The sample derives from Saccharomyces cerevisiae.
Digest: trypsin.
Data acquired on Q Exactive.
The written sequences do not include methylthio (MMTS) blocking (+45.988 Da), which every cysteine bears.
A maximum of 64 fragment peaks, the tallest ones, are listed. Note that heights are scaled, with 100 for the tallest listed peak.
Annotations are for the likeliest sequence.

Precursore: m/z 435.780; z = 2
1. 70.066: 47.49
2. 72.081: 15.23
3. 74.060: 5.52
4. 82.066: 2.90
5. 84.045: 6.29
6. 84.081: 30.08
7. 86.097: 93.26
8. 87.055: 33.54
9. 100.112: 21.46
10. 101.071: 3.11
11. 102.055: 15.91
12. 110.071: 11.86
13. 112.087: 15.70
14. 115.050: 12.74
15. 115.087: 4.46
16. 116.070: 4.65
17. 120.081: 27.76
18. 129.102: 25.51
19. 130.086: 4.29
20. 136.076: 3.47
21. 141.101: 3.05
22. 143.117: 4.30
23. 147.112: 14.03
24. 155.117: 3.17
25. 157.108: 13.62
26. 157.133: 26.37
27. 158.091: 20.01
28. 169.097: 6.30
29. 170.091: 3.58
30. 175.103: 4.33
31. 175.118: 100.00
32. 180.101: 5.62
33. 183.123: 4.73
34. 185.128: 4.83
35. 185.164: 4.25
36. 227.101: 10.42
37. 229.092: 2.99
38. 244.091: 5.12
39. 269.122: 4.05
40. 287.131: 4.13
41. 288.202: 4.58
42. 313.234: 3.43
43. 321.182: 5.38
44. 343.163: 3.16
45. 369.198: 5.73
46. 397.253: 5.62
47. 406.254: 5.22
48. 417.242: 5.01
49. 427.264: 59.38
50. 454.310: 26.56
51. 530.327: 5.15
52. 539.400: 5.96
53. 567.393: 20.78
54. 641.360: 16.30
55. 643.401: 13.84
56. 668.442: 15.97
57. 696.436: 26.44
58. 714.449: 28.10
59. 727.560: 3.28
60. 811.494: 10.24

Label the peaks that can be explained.
y1 +R 175.118; y3 +LE 417.242; y4 +I 530.327; y6 +AI 714.449; b4 454.310; b5 +L 567.393; b6 +E 696.436; y1-H2O 157.108; y1-NH3 158.091; y2-NH3 287.131; a3 313.234; a5 539.400; a6 668.442; p-NH3++ 427.264; int AI-CO 157.133; int AI 185.128; immonium E-H2O 84.045; immonium L/I 86.097; immonium E 102.055; immonium R-NH3 112.087

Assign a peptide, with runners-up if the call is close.
RAIILER - firm, 99%

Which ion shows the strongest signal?
The peak at m/z 175.118 is the ion y1, which here means the last residue (R), charge 1+.